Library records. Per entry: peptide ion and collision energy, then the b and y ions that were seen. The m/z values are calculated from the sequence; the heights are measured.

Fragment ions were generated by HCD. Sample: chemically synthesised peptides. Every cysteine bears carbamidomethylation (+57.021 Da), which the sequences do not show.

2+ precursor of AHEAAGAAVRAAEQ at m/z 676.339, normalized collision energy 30
209.103: 100 = b2, 1143.575: 73 = y12
338.146: 60 = b3, 1014.533: 55 = y11
872.458: 52 = y9, 943.496: 39 = y10
409.183: 32 = b4, 480.220: 26 = b5
640.821: 26 = y13²⁺, 744.400: 15 = y7
603.305: 13 = b13²⁺, 147.076: 11 = y1
608.279: 9 = b7, 815.437: 9 = y8
574.294: 8 = y5, 673.363: 8 = y6
537.242: 7 = b6, 1076.560: 4 = b12
1205.602: 4 = b13, 503.265: 3 = b11²⁺
679.316: 3 = b8, 778.384: 3 = b9
538.783: 2 = b12²⁺, 276.119: 1 = y2
934.485: 1 = b10, 1005.522: 1 = b11

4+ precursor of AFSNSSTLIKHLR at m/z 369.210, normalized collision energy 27
553.357: 100 = y4, 425.262: 88 = y3
440.790: 80 = y7²⁺, 527.822: 67 = y9²⁺
666.441: 67 = y5, 484.306: 45 = y8²⁺
390.266: 41 = y6²⁺, 219.113: 35 = b2
333.724: 32 = y5²⁺, 628.359: 30 = y11²⁺
175.119: 28 = y1, 584.844: 27 = y10²⁺
288.203: 23 = y2, 213.135: 16 = y3²⁺
779.525: 16 = y6, 277.182: 14 = y4²⁺
306.145: 10 = b3, 880.573: 8 = y7
507.220: 7 = b5, 294.196: 4 = y7³⁺
967.605: 4 = y8, 260.513: 3 = y6³⁺
1054.637: 3 = y9, 420.188: 2 = b4
525.285: 1 = b10²⁺

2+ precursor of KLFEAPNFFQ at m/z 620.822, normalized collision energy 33
147.076: 100 = y1, 947.499: 63 = b8
800.430: 53 = b7, 294.145: 41 = y2
589.334: 28 = b5, 652.309: 19 = y5
1094.567: 15 = b9, 723.346: 9 = y6
518.297: 8 = b4, 389.255: 7 = b3
242.186: 5 = b2

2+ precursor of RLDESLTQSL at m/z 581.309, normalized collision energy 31
714.378: 100 = b6, 943.484: 77 = b8
815.426: 67 = b7, 219.134: 66 = y2
601.294: 51 = b5, 132.102: 31 = y1
514.262: 17 = b4, 408.217: 16 = b7²⁺
1030.516: 14 = b9, 385.219: 13 = b3
515.762: 10 = b9²⁺

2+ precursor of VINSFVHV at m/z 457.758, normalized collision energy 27
702.357: 100 = y6, 255.145: 56 = y2
213.160: 28 = b2, 588.314: 17 = y5
815.441: 16 = y7, 354.214: 12 = y3
501.282: 6 = y4, 327.203: 3 = b3
408.224: 3 = y7²⁺, 399.219: 2 = b7²⁺
118.086: 1 = y1, 797.430: 1 = b7

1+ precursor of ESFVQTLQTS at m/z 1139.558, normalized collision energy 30
364.150: 100 = b3, 463.219: 55 = b4
692.325: 34 = b6, 591.277: 22 = b5
335.156: 19 = y3, 217.082: 13 = b2
805.409: 13 = b7, 677.346: 12 = y6
933.468: 6 = b8, 106.050: 5 = y1
448.240: 4 = y4, 549.288: 4 = y5
1034.515: 2 = b9

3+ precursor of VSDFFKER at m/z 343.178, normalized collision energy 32
579.325: 100 = y4, 432.257: 74 = y3
175.119: 68 = y1, 726.393: 46 = y5
304.162: 29 = y2, 187.108: 19 = b2
363.700: 19 = y5²⁺, 464.730: 9 = y7²⁺
421.214: 8 = y6²⁺, 841.420: 8 = y6
290.166: 7 = y4²⁺

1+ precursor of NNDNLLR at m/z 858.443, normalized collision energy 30
515.330: 100 = y4, 175.119: 45 = y1
571.247: 31 = b5, 458.163: 19 = b4
229.093: 12 = b2, 288.203: 7 = y2
344.120: 7 = b3, 630.357: 7 = y5

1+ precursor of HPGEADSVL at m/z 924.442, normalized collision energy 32
235.119: 100 = b2, 787.383: 45 = y8
793.348: 18 = b8, 607.247: 10 = b6
694.279: 8 = b7, 292.140: 5 = b3
492.220: 4 = b5

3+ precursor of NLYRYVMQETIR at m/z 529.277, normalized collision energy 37
679.848: 100 = y10²⁺, 646.352: 59 = y5
518.293: 51 = y4, 175.119: 42 = y1
777.392: 42 = y6, 389.251: 38 = y3
547.299: 18 = b4, 710.362: 18 = b5
809.430: 17 = b6, 736.390: 13 = y11²⁺
1039.524: 13 = y8, 228.134: 11 = b2
598.316: 11 = y9²⁺, 288.203: 9 = y2
876.461: 8 = y7, 940.471: 6 = b7
274.153: 4 = b4²⁺, 355.685: 1 = b5²⁺

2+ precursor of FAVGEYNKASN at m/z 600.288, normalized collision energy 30
219.113: 100 = b2, 882.395: 67 = y8
133.061: 51 = y1, 981.464: 29 = y9
696.331: 22 = y6, 533.268: 17 = y5
419.225: 12 = y4, 825.374: 12 = y7
220.093: 11 = y2, 318.181: 10 = b3
491.235: 9 = y9²⁺, 1052.501: 6 = y10
980.484: 5 = b9, 1067.516: 5 = b10
375.203: 4 = b4, 534.261: 4 = b10²⁺
504.245: 3 = b5, 291.130: 2 = y3

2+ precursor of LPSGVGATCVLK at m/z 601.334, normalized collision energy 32
544.792: 100 = y11²⁺, 991.524: 63 = y10
748.402: 61 = y7, 904.492: 30 = y9
211.144: 18 = b2, 147.113: 12 = y1
1088.577: 12 = y11, 260.197: 11 = y2
847.471: 9 = y8, 620.344: 8 = y5
454.266: 7 = b5, 691.381: 7 = y6
942.471: 6 = b10, 298.176: 5 = b3
355.198: 5 = b4, 519.296: 5 = y4
843.403: 3 = b9, 359.265: 2 = y3
424.239: 1 = y8²⁺, 511.287: 1 = b6
582.325: 1 = b7, 1055.555: 1 = b11